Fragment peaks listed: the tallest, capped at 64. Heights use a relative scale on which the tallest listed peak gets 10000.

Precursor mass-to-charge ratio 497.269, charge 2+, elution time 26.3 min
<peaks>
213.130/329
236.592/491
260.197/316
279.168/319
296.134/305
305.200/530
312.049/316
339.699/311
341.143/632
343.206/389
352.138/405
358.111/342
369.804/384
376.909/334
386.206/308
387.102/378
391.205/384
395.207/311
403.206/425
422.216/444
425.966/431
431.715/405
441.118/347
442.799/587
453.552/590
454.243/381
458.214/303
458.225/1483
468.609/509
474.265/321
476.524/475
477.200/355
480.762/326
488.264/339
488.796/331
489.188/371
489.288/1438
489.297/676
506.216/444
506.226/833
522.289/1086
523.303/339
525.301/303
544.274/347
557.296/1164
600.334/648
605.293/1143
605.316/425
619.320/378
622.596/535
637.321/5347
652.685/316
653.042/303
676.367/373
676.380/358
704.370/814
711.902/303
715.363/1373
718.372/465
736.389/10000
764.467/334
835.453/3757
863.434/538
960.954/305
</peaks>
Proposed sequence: SAVVDKDFL
Confidence: 0.99
Not ruled out: nothing close
Molecular formula: C45H72N10O15 | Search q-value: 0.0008 | Source protein: Adenosine kinase (Adk, P55264) | Protein positions: 36-44 | Neutral mass: 992.523 Da | Residues the ladder does not order: S1-A2
Peaks accounted for:
<peaks>
213.130/329 n/a
236.592/491 n/a
260.197/316 n/a
279.168/319 y(2)
296.134/305 n/a
305.200/530 n/a
312.049/316 n/a
339.699/311 n/a
341.143/632 n/a
343.206/389 n/a
352.138/405 n/a
358.111/342 n/a
369.804/384 n/a
376.909/334 n/a
386.206/308 n/a
387.102/378 n/a
391.205/384 n/a
395.207/311 n/a
403.206/425 n/a
422.216/444 n/a
425.966/431 n/a
431.715/405 b(8)++
441.118/347 n/a
442.799/587 n/a
453.552/590 n/a
454.243/381 n/a
458.214/303 n/a
458.225/1483 VDKD internal
468.609/509 n/a
474.265/321 n/a
476.524/475 n/a
477.200/355 n/a
480.762/326 n/a
488.264/339 precursor-H2O++
488.796/331 n/a
489.188/371 n/a
489.288/1438 n/a
489.297/676 n/a
506.216/444 n/a
506.226/833 DKDF internal
522.289/1086 y(4)
523.303/339 n/a
525.301/303 n/a
544.274/347 n/a
557.296/1164 n/a
600.334/648 b(6)
605.293/1143 n/a
605.316/425 n/a
619.320/378 y(5)-H2O
622.596/535 n/a
637.321/5347 y(5)
652.685/316 n/a
653.042/303 n/a
676.367/373 n/a
676.380/358 n/a
704.370/814 n/a
711.902/303 n/a
715.363/1373 b(7)
718.372/465 y(6)-H2O
736.389/10000 y(6)
764.467/334 n/a
835.453/3757 y(7)
863.434/538 n/a
960.954/305 n/a
</peaks>

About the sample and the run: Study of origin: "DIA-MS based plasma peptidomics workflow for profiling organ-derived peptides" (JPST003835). The sample analysed here came from Mus musculus. Protease treatment was omitted before the peptides were measured. The measurements were made on timsTOF HT.